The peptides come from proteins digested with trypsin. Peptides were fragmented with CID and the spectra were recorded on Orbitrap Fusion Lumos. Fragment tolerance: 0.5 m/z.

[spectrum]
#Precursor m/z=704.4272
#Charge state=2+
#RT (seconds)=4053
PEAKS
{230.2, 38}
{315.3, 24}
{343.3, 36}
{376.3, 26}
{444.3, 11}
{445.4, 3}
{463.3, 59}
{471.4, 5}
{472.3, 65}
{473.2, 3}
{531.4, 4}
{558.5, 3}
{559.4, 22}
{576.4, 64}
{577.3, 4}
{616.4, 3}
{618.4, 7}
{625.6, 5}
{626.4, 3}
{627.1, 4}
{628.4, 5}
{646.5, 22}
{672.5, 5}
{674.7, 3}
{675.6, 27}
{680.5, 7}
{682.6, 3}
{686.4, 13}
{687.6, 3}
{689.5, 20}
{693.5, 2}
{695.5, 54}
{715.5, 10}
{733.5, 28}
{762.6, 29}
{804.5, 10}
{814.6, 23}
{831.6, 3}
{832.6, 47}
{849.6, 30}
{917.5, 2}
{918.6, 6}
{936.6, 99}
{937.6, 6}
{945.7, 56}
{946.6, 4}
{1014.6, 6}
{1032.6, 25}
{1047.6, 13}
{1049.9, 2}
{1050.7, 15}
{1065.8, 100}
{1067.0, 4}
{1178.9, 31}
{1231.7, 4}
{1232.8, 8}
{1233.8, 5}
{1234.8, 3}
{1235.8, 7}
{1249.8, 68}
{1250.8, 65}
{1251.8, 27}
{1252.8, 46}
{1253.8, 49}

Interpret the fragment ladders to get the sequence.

The precursor has m/z 704.4272 and charge 2+, which gives a neutral mass of 1406.840 Da.

y series, C-terminal end first, starting from the mass of water plus a proton (19.018):
y1 376.3: +357.3 = K(+229.16)
y2 463.3: +87.0 = S
y3 576.4: +113.1 = L/I
y4 675.6: +99.2 = V
y5 762.6: +87.0 = S
y6 849.6: +87.0 = S
y7 936.6: +87.0 = S
y8 1065.8: +129.2 = E
Remaining mass between the last y ion and MH+: 342.0 = L/I with the terminal +229.16

Stepping through the b ions from the N-terminus, beginning from a proton (1.007):
b1 343.3: +342.3 = L/I with the terminal +229.16
b2 472.3: +129.0 = E
b3 559.4: +87.1 = S
b4 646.5: +87.1 = S
b5 733.5: +87.0 = S
b6 832.6: +99.1 = V
b7 945.7: +113.1 = L/I
b8 1032.6: +86.9 = S
Delta (MH+ - H2O - last b): 357.2 = K(+229.16)

Sequence matched: [+229.1629]-IESSSVLSK[+229.1629] (theoretical mass 1406.839 Da). The mass differences alone cannot distinguish L from I.

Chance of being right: 99%
Assigned peaks:
y8	1065.8
y7	936.6
b2	472.3
y3	576.4
y2	463.3
b7	945.7
p-H2O++	695.5
b6	832.6
b1	343.3
y6	849.6
y5	762.6
b5	733.5
y4	675.6
y1	376.3
b8	1032.6
a1	315.3
b6-H2O	814.6
b3	559.4
b4	646.5
y8-H2O	1047.6
a2	444.3
b5-H2O	715.5
a6	804.5
a4	618.4
b8-H2O	1014.6
y7-H2O	918.6
y7 M+1	937.6
b4-H2O	628.4
y3 M+1	577.3
a3	531.4
b7 M+1	946.6
y3-H2O	558.5
b2 M+1	473.2
y6-H2O	831.6
a7	917.5